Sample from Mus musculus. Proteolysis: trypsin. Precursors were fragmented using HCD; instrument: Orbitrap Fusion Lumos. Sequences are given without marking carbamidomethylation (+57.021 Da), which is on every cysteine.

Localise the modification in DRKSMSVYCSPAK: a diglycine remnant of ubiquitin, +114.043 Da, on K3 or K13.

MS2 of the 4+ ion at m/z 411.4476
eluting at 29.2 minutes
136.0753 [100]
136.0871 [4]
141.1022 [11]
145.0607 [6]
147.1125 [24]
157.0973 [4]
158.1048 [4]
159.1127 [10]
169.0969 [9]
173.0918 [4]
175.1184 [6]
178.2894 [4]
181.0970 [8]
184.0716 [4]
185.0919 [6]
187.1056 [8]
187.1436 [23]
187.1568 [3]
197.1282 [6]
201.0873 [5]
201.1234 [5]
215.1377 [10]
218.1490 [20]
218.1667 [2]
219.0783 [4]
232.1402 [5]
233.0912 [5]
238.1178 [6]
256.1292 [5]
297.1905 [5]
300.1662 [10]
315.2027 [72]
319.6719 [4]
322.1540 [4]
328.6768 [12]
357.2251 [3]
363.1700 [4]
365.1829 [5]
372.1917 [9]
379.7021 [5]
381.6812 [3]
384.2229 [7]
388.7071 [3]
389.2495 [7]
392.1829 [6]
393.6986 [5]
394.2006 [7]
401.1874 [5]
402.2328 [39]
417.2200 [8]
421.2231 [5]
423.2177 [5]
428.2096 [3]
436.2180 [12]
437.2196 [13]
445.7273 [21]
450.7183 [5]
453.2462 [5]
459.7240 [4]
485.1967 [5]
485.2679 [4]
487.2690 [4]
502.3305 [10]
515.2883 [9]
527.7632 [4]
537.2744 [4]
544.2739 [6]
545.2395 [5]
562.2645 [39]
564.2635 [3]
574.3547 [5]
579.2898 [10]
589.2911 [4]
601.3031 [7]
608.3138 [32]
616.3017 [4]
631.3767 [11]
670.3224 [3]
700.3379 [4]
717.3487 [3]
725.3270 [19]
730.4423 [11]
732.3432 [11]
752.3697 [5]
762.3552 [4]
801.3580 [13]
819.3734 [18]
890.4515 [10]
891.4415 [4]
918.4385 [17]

The position is K3, as in DRK(gg)SMSVYCSPAK. y(3) at 315.2027, y(4) at 402.2328 and y(5) at 562.2645 can be matched with the modification on K3, but not with it on K13.

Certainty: high, 99%
Assigned peaks:
imm(Y): 136.0753
y(3): 315.2027
y(5): 562.2645
y(4): 402.2328
y(1): 147.1125
y(2): 218.1490
y(6): 725.3270
b(6): 819.3734
b(7): 918.4385
b(6)-H2O: 801.3580
internal PA-CO: 141.1022
b(5): 732.3432
internal SV-CO: 159.1127
a(7): 890.4515
internal PA: 169.0969
internal SV: 187.1056
y(4)-H2O: 384.2229
b(4): 601.3031
internal SP: 185.0919
internal SPA-H2O: 238.1178
b(6)-H2O 2+: 401.1874
y(3)-H2O: 297.1905
internal SPA: 256.1292
y(5)-NH3: 545.2395
b(7)-H2O 2+: 450.7183
y(2)-NH3: 201.1234
y(6) 2+: 363.1700
internal SP-CO: 157.0973
b(7) 2+: 459.7240
y(3) 2+: 158.1048
internal SM: 219.0783